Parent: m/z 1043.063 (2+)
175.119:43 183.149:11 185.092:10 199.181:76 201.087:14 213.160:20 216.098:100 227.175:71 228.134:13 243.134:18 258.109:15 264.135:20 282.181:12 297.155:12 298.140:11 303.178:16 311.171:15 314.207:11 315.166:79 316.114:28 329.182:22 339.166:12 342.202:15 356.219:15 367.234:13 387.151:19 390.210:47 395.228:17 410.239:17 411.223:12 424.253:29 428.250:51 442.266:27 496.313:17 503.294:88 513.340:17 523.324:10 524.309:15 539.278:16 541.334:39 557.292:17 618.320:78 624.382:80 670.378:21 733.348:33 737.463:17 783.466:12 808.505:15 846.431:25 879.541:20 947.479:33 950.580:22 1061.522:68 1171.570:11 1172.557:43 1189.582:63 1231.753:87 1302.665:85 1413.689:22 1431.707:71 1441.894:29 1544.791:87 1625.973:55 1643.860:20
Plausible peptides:
1) LISQVLELQNTLDDLSQR, high, 99%
Modifications: none; Molecular formula: C89H153N25O32; Bonds covered: 16 of 17; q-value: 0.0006; Observed mass: 2084.111 Da; Residues whose order the peaks leave open: none
Peak identities:
175.119 43 y1
183.149 11 unassigned
185.092 10 unassigned
199.181 76 a2
201.087 14 unassigned
213.160 20 int VL
216.098 100 int SQ
227.175 71 b2
228.134 13 int QV
243.134 18 int LE
258.109 15 unassigned
264.135 20 unassigned
282.181 12 unassigned
297.155 12 int SQV-H2O
298.140 11 unassigned
303.178 16 y2
311.171 15 int ISQ-H2O
314.207 11 b3
315.166 79 int SQV
316.114 28 unassigned
329.182 22 int ISQ
339.166 12 unassigned
342.202 15 int VLE
356.219 15 int LEL
367.234 13 unassigned
387.151 19 unassigned
390.210 47 y3
395.228 17 unassigned
410.239 17 unassigned
411.223 12 unassigned
424.253 29 b4-H2O
428.250 51 int ISQV
442.266 27 b4
496.313 17 unassigned
503.294 88 y4
513.340 17 a5
523.324 10 b5-H2O
524.309 15 b5-NH3
539.278 16 unassigned
541.334 39 b5
557.292 17 unassigned
618.320 78 y5
624.382 80 unassigned
670.378 21 unassigned
733.348 33 y6
737.463 17 unassigned
783.466 12 b7
808.505 15 unassigned
846.431 25 y7
879.541 20 unassigned
947.479 33 y8
950.580 22 unassigned
1061.522 68 y9
1171.570 11 y10-H2O
1172.557 43 y10-NH3
1189.582 63 y10
1231.753 87 unassigned
1302.665 85 y11
1413.689 22 y12-H2O
1431.707 71 y12
1441.894 29 unassigned
1544.791 87 y13
1625.973 55 unassigned
1643.860 20 y14

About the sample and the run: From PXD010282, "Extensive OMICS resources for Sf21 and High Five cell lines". Organisms in this study: Spodoptera frugiperda and Trichoplusia ni. Sample details: strain: Sf21; material: cells; extract: tryptic peptides, high pH reversed-phase prefractionated; method: MaxQuant Andromeda peak list, HCD FTMS. Cleaved with trypsin. Processing: isotope clusters collapsed and converted to charge 1; other peaks left as measured.